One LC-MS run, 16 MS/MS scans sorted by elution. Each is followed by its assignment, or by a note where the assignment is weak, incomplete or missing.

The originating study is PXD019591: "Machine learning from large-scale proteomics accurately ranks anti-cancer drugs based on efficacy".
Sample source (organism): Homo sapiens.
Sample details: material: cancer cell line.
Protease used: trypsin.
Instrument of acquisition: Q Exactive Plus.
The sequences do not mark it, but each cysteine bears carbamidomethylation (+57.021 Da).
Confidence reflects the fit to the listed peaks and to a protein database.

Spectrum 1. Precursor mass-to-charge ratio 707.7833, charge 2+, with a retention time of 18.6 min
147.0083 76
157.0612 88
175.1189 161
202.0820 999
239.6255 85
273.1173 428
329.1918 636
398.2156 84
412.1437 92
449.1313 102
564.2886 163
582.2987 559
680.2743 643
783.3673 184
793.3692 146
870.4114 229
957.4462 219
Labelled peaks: 175.1189 y1 +R, 329.1918 y3 +PG, 680.2743 y6 +PSS[Phospho], 202.0820 b2 +SN, 273.1173 b3 +A, 398.2156 y4-H3PO4, 582.2987 y6-H3PO4, 783.3673 y8-H3PO4, 870.4114 y9-H3PO4, 957.4462 y10-H3PO4
Likeliest peptide: SNASSSSNPSS[Phospho]PGR [probable]

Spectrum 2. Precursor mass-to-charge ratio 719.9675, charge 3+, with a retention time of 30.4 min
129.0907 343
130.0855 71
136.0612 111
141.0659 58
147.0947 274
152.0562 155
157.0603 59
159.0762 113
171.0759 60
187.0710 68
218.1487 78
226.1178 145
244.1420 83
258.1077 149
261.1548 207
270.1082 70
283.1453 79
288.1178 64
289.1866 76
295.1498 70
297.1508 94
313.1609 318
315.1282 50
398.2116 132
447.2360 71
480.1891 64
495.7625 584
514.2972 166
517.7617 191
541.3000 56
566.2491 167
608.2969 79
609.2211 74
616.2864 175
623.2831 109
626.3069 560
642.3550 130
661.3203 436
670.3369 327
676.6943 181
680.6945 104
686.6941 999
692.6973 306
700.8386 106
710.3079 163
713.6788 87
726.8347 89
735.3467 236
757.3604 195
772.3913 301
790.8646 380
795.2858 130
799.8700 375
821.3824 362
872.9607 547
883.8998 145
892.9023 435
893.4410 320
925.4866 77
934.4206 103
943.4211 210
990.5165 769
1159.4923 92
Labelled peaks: 261.1548 y2 +NK, 398.2116 y3 +H, 626.3069 y5 +PM, 447.2360 y8(2+) +PAV, 990.5165 y9 +P, 495.7625 y9(2+), 700.8386 y13(2+), 130.0855 y1-NH3, 735.3467 y14-H3PO4(2+), 799.8700 y15-H3PO4(2+), 892.9023 y17-H3PO4(2+), 943.4211 y18-H3PO4(2+), 157.0603 b2-H2O, 258.1077 b3-H2O, 315.1282 b4-H2O, 270.1082 int(TGE-H2O), 288.1178 int(TGE)
Likeliest peptide: SSTGEES[Phospho]GSEHPPAVPMHNK [probable] / SSTGEESGS[Phospho]EHPPAVPMHNK [unlikely]

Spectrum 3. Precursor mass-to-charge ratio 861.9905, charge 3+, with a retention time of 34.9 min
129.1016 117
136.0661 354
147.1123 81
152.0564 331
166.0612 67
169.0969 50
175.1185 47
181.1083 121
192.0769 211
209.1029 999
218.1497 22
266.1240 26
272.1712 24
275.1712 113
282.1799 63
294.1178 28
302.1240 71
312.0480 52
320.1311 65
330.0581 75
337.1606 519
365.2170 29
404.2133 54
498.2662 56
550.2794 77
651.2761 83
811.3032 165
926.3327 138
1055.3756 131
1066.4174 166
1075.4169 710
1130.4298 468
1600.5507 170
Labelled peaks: 147.1123 y1 +K, 218.1497 y2 +A, 275.1712 y3 +G, 404.2133 y4 +E, 651.2761 y6 +SC, 811.3032 y7 +C, 926.3327 y8 +D, 1055.3756 y9 +E, 209.1029 b2 +AH, 337.1606 b3 +Q, 129.1016 y1-H2O, 1600.5507 y14-H3PO4, 1075.4169 y19-H3PO4(2+), 320.1311 b3-NH3, 181.1083 a2, 169.0969 int(PA), 266.1240 int(HQ), 282.1799 int(PAL), 550.2794 int(PALMH)
Likeliest peptide: AHQPALMHSES[Phospho]MEEDCSCEGAK [likely] / AHQPALMHS[Phospho]ESMEEDCSCEGAK [unlikely]

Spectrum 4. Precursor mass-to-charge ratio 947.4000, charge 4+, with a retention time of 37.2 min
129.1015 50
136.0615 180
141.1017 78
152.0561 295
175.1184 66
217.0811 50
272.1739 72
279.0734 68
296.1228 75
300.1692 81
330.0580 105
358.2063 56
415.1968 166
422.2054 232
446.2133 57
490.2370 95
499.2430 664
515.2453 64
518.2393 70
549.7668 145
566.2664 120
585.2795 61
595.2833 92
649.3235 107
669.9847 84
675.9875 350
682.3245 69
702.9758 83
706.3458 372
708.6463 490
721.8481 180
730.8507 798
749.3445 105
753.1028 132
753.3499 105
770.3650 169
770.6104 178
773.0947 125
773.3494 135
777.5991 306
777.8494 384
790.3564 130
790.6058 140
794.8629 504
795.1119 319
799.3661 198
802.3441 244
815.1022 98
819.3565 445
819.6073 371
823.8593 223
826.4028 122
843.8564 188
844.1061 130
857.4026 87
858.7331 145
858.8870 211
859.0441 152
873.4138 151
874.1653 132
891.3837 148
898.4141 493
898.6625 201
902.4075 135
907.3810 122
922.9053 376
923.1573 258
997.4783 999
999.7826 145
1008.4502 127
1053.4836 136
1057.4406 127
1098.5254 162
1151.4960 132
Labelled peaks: 175.1184 y1 +R, 649.3235 y7, 706.3458 y8 +G, 422.2054 y9(2+) +H, 997.4783 y11 +PG, 499.2430 y11(2+), 1098.5254 y12 +T, 549.7668 y12(2+), 585.2795 y13(2+) +A, 682.3245 y15(2+) +GH, 730.8507 y16(2+) +P, 907.3810 y19(2+) +GDT[Phospho], 708.6463 y22(3+) +PGR, 891.3837 y28(3+), 843.8564 y34(4+), 300.1692 b2 +IW, 415.1968 b3 +D, 490.2370 y11-H2O(2+), 721.8481 y16-H2O(2+), 595.2833 b5-H2O, 272.1739 a2, 922.9053 prec-H3PO4(4+), 844.1061 y34(4+) isotope, 923.1573 prec-H3PO4(4+) isotope
Likeliest peptide: IWDPTPSHT[Phospho]PAGAAT[Phospho]PGRGDT[Phospho]PGHATPGHGGATSSAR [unlikely] / IWDPT[Phospho]PSHT[Phospho]PAGAATPGRGDT[Phospho]PGHATPGHGGATSSAR [unlikely] / IWDPT[Phospho]PSHTPAGAAT[Phospho]PGRGDT[Phospho]PGHATPGHGGATSSAR [unlikely] / IWDPT[Phospho]PS[Phospho]HTPAGAATPGRGDT[Phospho]PGHATPGHGGATSSAR [unlikely]

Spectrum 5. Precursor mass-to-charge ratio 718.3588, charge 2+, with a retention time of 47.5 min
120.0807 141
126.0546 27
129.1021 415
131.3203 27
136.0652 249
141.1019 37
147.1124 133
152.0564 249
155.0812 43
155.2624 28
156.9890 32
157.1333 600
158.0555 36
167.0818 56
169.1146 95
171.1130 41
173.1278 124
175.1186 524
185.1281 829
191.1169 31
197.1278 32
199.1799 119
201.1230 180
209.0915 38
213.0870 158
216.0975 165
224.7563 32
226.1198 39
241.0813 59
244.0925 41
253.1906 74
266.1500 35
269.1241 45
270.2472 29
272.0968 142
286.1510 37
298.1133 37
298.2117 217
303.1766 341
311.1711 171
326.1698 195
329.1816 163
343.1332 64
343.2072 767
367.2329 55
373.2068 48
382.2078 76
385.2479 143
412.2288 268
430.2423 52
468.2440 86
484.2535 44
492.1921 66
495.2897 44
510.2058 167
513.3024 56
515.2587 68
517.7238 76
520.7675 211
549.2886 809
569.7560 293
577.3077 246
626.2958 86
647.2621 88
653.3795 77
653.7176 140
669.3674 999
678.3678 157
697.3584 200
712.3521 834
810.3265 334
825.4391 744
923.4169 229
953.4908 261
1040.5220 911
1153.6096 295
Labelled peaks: 175.1186 y1 +R, 343.2072 y3 +PA, 510.2058 y4 +S[Phospho], 647.2621 y5 +H, 810.3265 y6 +Y, 923.4169 y7 +L, 569.7560 y9(2+) +SQ, 626.2958 y10(2+) +L, 185.1281 b2 +AL, 298.2117 b3 +L, 385.2479 b4 +S, 513.3024 b5 +Q, 412.2288 y4-H3PO4, 492.1921 y4-H2O, 549.2886 y5-H3PO4, 712.3521 y6-H3PO4, 825.4391 y7-H3PO4, 953.4908 y8-H3PO4, 517.7238 y8-NH3(2+), 1040.5220 y9-H3PO4, 520.7675 y9-H3PO4(2+), 1153.6096 y10-H3PO4, 577.3077 y10-H3PO4(2+), 367.2329 b4-H2O, 495.2897 b5-H2O, 157.1333 a2, 669.3674 prec-H3PO4(2+), 173.1278 int(LS-CO), 201.1230 int(LS), 216.0975 int(SQ), 311.1711 int(LSQ-H2O), 329.1816 int(LSQ)
Likeliest peptide: ALLSQLYHS[Phospho]PAR [confident]

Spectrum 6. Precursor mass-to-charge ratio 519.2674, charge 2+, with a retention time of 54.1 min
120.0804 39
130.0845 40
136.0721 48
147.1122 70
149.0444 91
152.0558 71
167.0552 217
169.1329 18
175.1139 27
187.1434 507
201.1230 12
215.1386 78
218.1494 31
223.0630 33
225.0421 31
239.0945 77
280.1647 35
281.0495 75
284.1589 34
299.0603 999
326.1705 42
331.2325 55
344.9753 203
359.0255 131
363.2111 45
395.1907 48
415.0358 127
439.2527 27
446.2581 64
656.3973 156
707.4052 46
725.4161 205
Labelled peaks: 147.1122 y1 +K, 218.1494 y2 +A, 331.2325 y3 +L, 446.2581 y4 +D, 656.3973 y6 +PL, 215.1386 b2 +TI, 130.0845 y1-NH3, 201.1230 y2-NH3, 725.4161 y7-H3PO4, 363.2111 y7-H3PO4(2+), 284.1589 b3-H3PO4, 187.1434 a2, 326.1705 int(PLD), 439.2527 int(PLDL)
Likeliest peptide: TIS[Phospho]PLDLAK [confident]

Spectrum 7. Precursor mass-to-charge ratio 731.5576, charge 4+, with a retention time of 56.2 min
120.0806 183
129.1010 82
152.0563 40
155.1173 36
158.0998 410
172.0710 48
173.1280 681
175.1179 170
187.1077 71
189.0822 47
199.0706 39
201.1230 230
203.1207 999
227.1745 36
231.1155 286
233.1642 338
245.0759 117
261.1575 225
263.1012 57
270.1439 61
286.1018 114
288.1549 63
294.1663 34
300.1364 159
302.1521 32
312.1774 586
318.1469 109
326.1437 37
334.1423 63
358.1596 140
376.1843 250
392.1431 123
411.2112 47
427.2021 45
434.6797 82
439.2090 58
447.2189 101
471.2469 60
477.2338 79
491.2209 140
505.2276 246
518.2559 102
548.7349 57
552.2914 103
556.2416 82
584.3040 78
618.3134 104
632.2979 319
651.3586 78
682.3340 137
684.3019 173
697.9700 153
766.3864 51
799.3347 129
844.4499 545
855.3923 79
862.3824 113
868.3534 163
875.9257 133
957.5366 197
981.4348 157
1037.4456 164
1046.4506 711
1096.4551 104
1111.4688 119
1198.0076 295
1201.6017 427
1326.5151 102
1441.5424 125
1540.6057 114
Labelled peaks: 175.1179 y1 +R, 312.1774 y2 +H, 427.2021 y3 +D, 556.2416 y4 +E, 684.3019 y5 +Q, 799.3347 y6 +D, 231.1155 b2 +MV, 318.1469 b3 +S, 518.2559 b5 +IS, 294.1663 y2-H2O, 334.1423 y5-NH3(2+), 868.3534 y7-H3PO4, 434.6797 y7-H3PO4(2+), 981.4348 y8-H3PO4, 491.2209 y8-H3PO4(2+), 1096.4551 y9-H3PO4, 548.7349 y9-H3PO4(2+), 1326.5151 y11-H3PO4, 1441.5424 y12-H3PO4, 1540.6057 y13-H3PO4, 1046.4506 y18-H3PO4(2+), 1198.0076 y21-H3PO4(2+), 300.1364 b3-H2O, 203.1207 a2, 173.1280 int(SI-CO), 187.1077 int(VS), 201.1230 int(SI), 245.0759 int(ED), 270.1439 int(SIS-H2O), 288.1549 int(SIS), 439.2090 int(PFGH), 552.2914 int(PFGHL), 651.3586 int(PFGHLV), 120.0806 Imm-F
Likeliest peptide: MVSISSEPFGHLVDDDDIS[Phospho]DQEDHR [confident]

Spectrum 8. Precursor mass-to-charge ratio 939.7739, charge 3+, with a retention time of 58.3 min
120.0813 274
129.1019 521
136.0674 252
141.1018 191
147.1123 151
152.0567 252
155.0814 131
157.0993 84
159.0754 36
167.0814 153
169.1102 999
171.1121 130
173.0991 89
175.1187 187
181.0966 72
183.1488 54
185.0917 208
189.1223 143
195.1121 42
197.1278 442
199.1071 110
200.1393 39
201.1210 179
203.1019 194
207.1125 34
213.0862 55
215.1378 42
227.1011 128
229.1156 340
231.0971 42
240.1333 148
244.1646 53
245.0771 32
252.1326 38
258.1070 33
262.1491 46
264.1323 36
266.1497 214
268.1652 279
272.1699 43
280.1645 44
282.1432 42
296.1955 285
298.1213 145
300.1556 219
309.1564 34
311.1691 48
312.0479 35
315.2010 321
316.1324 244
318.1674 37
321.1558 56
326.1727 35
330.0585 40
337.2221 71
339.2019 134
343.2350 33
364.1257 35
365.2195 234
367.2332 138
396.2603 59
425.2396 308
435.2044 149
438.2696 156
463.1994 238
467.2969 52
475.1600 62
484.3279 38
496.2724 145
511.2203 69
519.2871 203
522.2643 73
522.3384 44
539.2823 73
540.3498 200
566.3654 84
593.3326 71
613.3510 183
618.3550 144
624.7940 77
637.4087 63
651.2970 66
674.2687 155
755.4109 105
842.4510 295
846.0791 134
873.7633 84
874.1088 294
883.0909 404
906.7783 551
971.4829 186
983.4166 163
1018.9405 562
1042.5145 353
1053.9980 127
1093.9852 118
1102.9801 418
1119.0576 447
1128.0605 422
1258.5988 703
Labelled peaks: 175.1187 y1 +R, 262.1491 y2 +S, 519.2871 y5 +SGI, 618.3550 y6 +V, 755.4109 y7 +H, 842.4510 y8 +S, 971.4829 y9 +E, 1042.5145 y10 +A, 1258.5988 y12 +SE, 201.1210 b2 +VT, 280.1645 b3-H2O
Likeliest peptide: VTPTKESY[Phospho]TEEIVSEAESHVSGISR selected as M+2 [possible] / VTPTKES[Phospho]YTEEIVSEAESHVSGISR selected as M+2 [unlikely] / VTPT[Phospho]KESYTEEIVSEAESHVSGISR selected as M+2 [unlikely] / VT[Phospho]PTKESYTEEIVSEAESHVSGISR selected as M+2 [unlikely]

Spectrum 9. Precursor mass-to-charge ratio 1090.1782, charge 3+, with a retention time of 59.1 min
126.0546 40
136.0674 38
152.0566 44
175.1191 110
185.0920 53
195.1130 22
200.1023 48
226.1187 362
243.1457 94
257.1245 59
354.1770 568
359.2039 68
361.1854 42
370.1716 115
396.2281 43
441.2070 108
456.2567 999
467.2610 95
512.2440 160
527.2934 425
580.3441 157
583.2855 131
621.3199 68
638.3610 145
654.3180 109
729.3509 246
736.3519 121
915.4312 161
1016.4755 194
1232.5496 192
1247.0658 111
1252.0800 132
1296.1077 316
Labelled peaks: 175.1191 y1 +R, 359.2039 y3 +PS, 456.2567 y4 +P, 527.2934 y5 +A, 729.3509 y7 +SD, 915.4312 y8 +W, 1016.4755 y9 +T, 1232.5496 y11 +SE, 580.3441 b5, 1296.1077 y25-H3PO4(2+), 185.0920 int(PS), 195.1130 int(PP), 226.1187 int(PQ), 257.1245 int(QQ), 354.1770 int(PQQ), 467.2610 int(LPQQ), 621.3199 int(PPPSLE)
Likeliest peptide: LLPQQPPPSLEDAGQQGS[Phospho]LSETWSDAPPSR [likely] / LLPQQPPPS[Phospho]LEDAGQQGSLSETWSDAPPSR [unlikely]

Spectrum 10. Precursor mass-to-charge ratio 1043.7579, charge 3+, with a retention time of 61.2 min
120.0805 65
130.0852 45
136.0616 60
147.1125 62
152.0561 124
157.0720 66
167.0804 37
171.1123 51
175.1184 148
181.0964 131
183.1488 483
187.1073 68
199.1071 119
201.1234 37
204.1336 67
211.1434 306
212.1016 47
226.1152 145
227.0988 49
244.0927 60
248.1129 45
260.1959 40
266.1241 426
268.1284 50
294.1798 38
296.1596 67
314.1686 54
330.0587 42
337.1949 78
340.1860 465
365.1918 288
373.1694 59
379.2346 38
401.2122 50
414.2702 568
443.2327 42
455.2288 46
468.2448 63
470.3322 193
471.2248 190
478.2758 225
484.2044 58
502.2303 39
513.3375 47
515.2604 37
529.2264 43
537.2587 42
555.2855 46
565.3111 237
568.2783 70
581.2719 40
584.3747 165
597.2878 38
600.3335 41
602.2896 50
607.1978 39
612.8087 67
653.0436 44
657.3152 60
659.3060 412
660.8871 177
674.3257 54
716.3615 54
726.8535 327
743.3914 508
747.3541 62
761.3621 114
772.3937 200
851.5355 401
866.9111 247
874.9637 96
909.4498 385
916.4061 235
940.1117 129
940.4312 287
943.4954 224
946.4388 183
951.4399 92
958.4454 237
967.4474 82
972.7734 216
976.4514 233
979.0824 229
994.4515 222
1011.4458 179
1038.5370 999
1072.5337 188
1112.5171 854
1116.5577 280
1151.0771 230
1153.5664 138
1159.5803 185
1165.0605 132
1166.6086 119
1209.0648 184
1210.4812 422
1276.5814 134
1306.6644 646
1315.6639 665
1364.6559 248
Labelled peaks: 175.1184 y1 +R, 401.2122 y3 +PE, 515.2604 y4 +N, 602.2896 y5 +S, 659.3060 y6 +G, 772.3937 y7 +I, 909.4498 y8 +H, 455.2288 y8(2+), 1153.5664 y10 +ML, 612.8087 y11(2+) +A, 726.8535 y13(2+) +PM, 266.1241 b3 +AGH, 365.1918 b4 +V, 478.2758 b5 +L, 565.3111 b6 +S, 568.2783 y10-H2O(2+), 761.3621 y14-H3PO4(2+), 866.9111 y16-H3PO4(2+), 248.1129 b3-H2O, 337.1949 a4
Likeliest peptide: AGHVLSSS[Phospho]AGNS[Phospho]APNS[Phospho]PMAMLHIGSNPER [possible] / AGHVLSS[Phospho]SAGNS[Phospho]APNS[Phospho]PMAMLHIGSNPER [unlikely] / AGHVLSS[Phospho]S[Phospho]AGNSAPNS[Phospho]PMAMLHIGSNPER [unlikely] / AGHVLS[Phospho]SSAGNS[Phospho]APNS[Phospho]PMAMLHIGSNPER [unlikely]

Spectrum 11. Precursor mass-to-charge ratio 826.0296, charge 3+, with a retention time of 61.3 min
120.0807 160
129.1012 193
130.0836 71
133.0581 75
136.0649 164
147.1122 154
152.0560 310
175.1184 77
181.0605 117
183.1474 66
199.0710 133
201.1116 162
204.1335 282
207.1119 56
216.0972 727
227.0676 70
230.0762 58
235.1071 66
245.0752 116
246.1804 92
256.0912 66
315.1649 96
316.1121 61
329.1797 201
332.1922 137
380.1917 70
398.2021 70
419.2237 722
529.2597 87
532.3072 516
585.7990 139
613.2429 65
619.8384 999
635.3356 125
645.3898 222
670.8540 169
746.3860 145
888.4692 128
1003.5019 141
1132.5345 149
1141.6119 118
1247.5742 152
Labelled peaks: 147.1122 y1 +K, 204.1335 y2 +G, 332.1922 y3 +Q, 419.2237 y4 +S, 532.3072 y5 +L, 645.3898 y6 +I, 888.4692 y8 +DQ, 1003.5019 y9 +D, 1132.5345 y10 +E, 1247.5742 y11 +D, 216.0972 b2 +SQ, 329.1797 b3 +L, 129.1012 y1-H2O, 315.1649 y3-NH3, 201.1116 y4-H2O(2+), 199.0710 b2-NH3, 398.2021 b4-H2O, 207.1119 int(SF-CO), 227.0676 int(ED-H2O), 235.1071 int(SF), 245.0752 int(ED), 316.1121 int(AED), 120.0807 Imm-F
Likeliest peptide: SQLSFAEDIS[Phospho]ADEDDQILSQGK [possible] / SQLS[Phospho]FAEDISADEDDQILSQGK [possible]

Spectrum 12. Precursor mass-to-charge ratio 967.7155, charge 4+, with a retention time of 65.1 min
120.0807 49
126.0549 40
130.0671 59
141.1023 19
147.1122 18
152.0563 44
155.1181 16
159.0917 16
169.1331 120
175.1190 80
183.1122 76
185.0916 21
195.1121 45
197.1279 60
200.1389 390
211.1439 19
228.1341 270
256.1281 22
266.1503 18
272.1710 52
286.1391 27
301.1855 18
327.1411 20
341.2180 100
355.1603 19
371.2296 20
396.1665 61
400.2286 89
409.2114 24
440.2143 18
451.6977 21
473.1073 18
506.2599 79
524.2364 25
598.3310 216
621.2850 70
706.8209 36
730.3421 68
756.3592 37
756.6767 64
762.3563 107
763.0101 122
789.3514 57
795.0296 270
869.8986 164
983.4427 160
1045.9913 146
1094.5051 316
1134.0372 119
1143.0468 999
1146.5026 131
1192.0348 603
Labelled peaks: 175.1190 y1 +R, 400.2286 y3 +PQ, 598.3310 y5 +PT, 451.6977 y7(2+) +HS[Phospho], 1192.0348 y21(2+), 795.0296 y21(3+), 228.1341 b2 +NI, 341.2180 b3 +I, 1045.9913 y19-H3PO4(2+), 1143.0468 y21-H3PO4(2+), 200.1389 a2, 169.1331 int(PV-CO), 195.1121 int(PP), 197.1279 int(PV), 286.1391 int(IGD), 409.2114 int(PPVD), 506.2599 int(PPPVD), 524.2364 int(PPVDD), 621.2850 int(PPPVDD), 159.0917 Imm-W
Likeliest peptide: NIIGDISTSTVSTPVPPPVDDTWLQSASSHS[Phospho]PTPQR [likely]

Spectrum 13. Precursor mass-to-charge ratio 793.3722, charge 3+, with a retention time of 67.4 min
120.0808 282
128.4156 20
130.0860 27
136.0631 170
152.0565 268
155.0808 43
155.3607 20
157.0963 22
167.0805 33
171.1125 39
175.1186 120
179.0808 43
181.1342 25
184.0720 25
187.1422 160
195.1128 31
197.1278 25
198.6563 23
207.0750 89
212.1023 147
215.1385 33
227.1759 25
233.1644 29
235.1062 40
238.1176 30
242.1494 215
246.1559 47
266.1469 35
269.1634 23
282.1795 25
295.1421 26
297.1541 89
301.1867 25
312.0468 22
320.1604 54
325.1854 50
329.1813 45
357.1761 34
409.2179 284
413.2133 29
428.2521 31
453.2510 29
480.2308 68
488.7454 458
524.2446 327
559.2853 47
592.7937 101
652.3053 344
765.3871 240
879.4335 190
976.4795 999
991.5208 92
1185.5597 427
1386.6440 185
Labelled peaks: 175.1186 y1 +R, 246.1559 y2 +A, 409.2179 y3 +Y, 524.2446 y4 +D, 652.3053 y5 +Q, 765.3871 y6 +L, 879.4335 y7 +N, 976.4795 y8 +P, 488.7454 y8(2+), 242.1494 b3 +AGL, 480.2308 y8-NH3(2+), 559.2853 b6-H2O, 171.1125 int(GL), 212.1023 int(PN), 235.1062 int(FS), 325.1854 int(PNL), 357.1761 int(LQD), 120.0808 Imm-F
Likeliest peptide: AGLFSTSVLGGSS[Phospho]SAPNLQDYAR [unlikely] / AGLFSTSVLGGSSS[Phospho]APNLQDYAR [unlikely] / AGLFSTSVLGGS[Phospho]SSAPNLQDYAR [unlikely] / AGLFSTS[Phospho]VLGGSSSAPNLQDYAR [unlikely]

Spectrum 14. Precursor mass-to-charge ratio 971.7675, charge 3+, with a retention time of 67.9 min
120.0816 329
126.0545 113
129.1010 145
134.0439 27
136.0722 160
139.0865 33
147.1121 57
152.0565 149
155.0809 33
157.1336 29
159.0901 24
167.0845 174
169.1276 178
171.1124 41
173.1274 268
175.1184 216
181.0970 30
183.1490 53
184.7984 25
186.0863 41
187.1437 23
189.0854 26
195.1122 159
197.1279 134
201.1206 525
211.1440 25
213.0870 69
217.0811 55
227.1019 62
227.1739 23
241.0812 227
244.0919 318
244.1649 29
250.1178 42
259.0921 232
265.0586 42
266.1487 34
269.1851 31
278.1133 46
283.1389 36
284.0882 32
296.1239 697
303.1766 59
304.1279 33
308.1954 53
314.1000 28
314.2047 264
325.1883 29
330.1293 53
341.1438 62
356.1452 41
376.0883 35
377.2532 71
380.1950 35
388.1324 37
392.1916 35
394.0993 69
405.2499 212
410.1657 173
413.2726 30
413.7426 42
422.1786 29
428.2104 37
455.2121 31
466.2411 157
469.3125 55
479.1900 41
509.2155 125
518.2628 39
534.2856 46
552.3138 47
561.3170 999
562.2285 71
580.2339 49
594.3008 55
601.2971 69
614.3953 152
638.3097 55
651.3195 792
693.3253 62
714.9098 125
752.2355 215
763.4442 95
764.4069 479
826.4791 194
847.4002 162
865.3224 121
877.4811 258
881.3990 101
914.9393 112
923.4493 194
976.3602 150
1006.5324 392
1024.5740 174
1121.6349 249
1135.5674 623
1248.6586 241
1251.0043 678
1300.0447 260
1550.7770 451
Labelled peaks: 175.1184 y1 +R, 422.1786 y3 +SC, 509.2155 y4 +S, 752.2355 y5 +Y[Phospho], 865.3224 y6 +L, 1251.0043 y19(2+), 201.1206 b2 +SL, 314.2047 b3 +L, 413.2726 b4 +V, 976.3602 y7-H2O, 173.1274 a2, 388.1324 int(EEE), 120.0816 Imm-F, 136.0722 Imm-Y
Likeliest peptide: SLLVFCEMRPVLESEEELY[Phospho]SSCR [likely]

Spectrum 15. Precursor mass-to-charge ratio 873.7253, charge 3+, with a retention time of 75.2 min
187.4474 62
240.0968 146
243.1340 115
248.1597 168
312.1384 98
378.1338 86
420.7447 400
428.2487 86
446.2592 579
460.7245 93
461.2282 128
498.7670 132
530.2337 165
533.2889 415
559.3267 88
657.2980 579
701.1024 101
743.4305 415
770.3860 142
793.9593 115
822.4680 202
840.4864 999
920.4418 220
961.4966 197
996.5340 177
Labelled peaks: 248.1597 y2 +TK, 446.2592 y4 +PT, 533.2889 y5 +S, 743.4305 y7 +PL, 840.4864 y8 +P, 420.7447 y8(2+), 428.2487 y4-H2O, 822.4680 y8-H2O, 996.5340 y10-H3PO4, 498.7670 y10-H3PO4(2+), 657.2980 b6-H3PO4, 770.3860 b7-H3PO4, 243.1340 int(LE)
Likeliest peptide: T[Phospho]PS[Phospho]PLVLEGTIEQSS[Phospho]PPLSPTTK [likely] / T[Phospho]PS[Phospho]PLVLEGTIEQS[Phospho]SPPLSPTTK [unlikely]

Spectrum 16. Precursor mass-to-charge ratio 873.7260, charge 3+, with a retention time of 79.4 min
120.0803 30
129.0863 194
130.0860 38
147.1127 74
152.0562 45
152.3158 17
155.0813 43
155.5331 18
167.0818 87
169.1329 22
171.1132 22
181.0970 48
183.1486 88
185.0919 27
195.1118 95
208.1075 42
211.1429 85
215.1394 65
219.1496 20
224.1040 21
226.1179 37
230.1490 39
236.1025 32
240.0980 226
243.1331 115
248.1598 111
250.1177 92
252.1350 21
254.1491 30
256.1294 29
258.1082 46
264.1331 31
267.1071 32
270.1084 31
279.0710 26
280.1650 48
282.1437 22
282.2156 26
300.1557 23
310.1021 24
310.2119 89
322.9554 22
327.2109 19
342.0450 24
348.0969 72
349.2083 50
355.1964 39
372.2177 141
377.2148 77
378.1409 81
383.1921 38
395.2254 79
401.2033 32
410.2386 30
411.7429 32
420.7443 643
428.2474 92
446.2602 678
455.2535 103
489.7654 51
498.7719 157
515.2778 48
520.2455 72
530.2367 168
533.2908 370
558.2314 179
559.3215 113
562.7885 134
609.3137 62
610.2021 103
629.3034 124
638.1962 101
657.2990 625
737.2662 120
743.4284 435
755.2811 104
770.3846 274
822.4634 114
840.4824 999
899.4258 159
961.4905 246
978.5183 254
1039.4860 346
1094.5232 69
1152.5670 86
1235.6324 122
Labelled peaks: 147.1127 y1 +K, 248.1598 y2 +T, 349.2083 y3 +T, 446.2602 y4 +P, 533.2908 y5 +S, 743.4284 y7 +PL, 372.2177 y7(2+), 840.4824 y8 +P, 420.7443 y8(2+), 279.0710 b2 +T[Phospho]P, 755.2811 b6, 130.0860 y1-NH3, 230.1490 y2-H2O, 428.2474 y4-H2O, 515.2778 y5-H2O, 822.4634 y8-H2O, 411.7429 y8-H2O(2+), 455.2535 y9-H3PO4(2+), 498.7719 y10-H3PO4(2+), 181.0970 b2-H3PO4, 348.0969 b3-H3PO4, 558.2314 b5-H3PO4, 638.1962 b5-H2O, 657.2990 b6-H3PO4, 737.2662 b6-H2O, 770.3846 b7-H3PO4, 899.4258 b8-H3PO4, 167.0818 int(SP-H2O), 183.1486 int(PL-CO), 185.0919 int(SP), 195.1118 int(PP), 211.1429 int(PL), 215.1394 int(TI), 240.0980 int(EQ-H2O), 243.1331 int(LE), 258.1082 int(EQ), 282.1437 int(LEG-H2O), 300.1557 int(LEG), 310.2119 int(PLV), 378.1409 int(S[Phospho]PL), 395.2254 int(PPLS), 401.2033 int(LEGT)
Likeliest peptide: T[Phospho]PS[Phospho]PLVLEGTIEQSS[Phospho]PPLSPTTK [probable] / T[Phospho]PS[Phospho]PLVLEGTIEQS[Phospho]SPPLSPTTK [unlikely]